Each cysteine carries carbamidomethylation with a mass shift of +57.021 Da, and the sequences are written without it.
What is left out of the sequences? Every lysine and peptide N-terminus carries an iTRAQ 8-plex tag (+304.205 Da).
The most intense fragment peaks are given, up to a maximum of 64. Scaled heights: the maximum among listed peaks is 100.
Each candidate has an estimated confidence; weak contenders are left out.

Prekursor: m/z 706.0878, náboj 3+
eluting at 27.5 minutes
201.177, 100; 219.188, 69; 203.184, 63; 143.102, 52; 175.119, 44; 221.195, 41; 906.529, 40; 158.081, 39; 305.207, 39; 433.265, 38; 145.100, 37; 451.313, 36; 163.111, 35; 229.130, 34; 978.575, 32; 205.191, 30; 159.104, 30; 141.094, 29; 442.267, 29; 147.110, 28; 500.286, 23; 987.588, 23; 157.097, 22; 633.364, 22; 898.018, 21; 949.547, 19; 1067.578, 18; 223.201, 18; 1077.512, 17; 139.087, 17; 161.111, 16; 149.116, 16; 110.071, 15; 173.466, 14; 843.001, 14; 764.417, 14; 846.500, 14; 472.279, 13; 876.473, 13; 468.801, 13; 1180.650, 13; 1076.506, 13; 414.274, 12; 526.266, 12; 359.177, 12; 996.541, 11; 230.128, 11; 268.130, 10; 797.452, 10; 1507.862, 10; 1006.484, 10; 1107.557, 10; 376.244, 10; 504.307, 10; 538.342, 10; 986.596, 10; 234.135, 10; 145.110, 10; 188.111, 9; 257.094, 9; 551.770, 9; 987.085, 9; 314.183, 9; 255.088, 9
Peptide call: QAKLAEEKMR - very likely, 90%
Elemental formula: C71[13C]21H162N25[15N]3O25S
Calculated mass: 2115.2602 Da
Precursor error: -8.8 ppm
Protein match: Troponin T, slow skeletal muscle (TNNT1, Q75ZZ6)
Protein's organism: Sus scrofa
Residues the ladder does not order: E6-M9
Ion assignments:
201.177, 100 (unassigned); 219.188, 69 (unassigned); 203.184, 63 (unassigned); 143.102, 52 (unassigned); 175.119, 44 (y1); 221.195, 41 (unassigned); 906.529, 40 (unassigned); 158.081, 39 (unassigned); 305.207, 39 (unassigned); 433.265, 38 (b1); 145.100, 37 (unassigned); 451.313, 36 (unassigned); 163.111, 35 (unassigned); 229.130, 34 (unassigned); 978.575, 32 (unassigned); 205.191, 30 (unassigned); 159.104, 30 (unassigned); 141.094, 29 (unassigned); 442.267, 29 (unassigned); 147.110, 28 (unassigned); 500.286, 23 (unassigned); 987.588, 23 (unassigned); 157.097, 22 (unassigned); 633.364, 22 (unassigned); 898.018, 21 (unassigned); 949.547, 19 (unassigned); 1067.578, 18 (y6); 223.201, 18 (unassigned); 1077.512, 17 (unassigned); 139.087, 17 (unassigned); 161.111, 16 (unassigned); 149.116, 16 (unassigned); 110.071, 15 (unassigned); 173.466, 14 (unassigned); 843.001, 14 (unassigned); 764.417, 14 (unassigned); 846.500, 14 (unassigned); 472.279, 13 (unassigned); 876.473, 13 (unassigned); 468.801, 13 (b3 2+); 1180.650, 13 (y7); 1076.506, 13 (unassigned); 414.274, 12 (unassigned); 526.266, 12 (unassigned); 359.177, 12 (unassigned); 996.541, 11 (y5); 230.128, 11 (unassigned); 268.130, 10 (unassigned); 797.452, 10 (unassigned); 1507.862, 10 (unassigned); 1006.484, 10 (unassigned); 1107.557, 10 (unassigned); 376.244, 10 (unassigned); 504.307, 10 (b2); 538.342, 10 (unassigned); 986.596, 10 (unassigned); 234.135, 10 (unassigned); 145.110, 10 (unassigned); 188.111, 9 (unassigned); 257.094, 9 (unassigned); 551.770, 9 (unassigned); 987.085, 9 (unassigned); 314.183, 9 (unassigned); 255.088, 9 (unassigned)

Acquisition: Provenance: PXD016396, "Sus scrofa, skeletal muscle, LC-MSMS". The biological source of the sample is Sus scrofa domesticus. Conditions of this sample: run type: fraction series; strain: Duroc x Landrace x Large White crossbred; material: longissimus dorsi skeletal muscle; multiplexed diets: control (1.31% lysine), lysine deficiency (0.83% lysine), lysine rescue, pooled reference; fraction: 12. The enzyme used for digestion was trypsin. MS instrument: Orbitrap Fusion | fragmentation: HCD.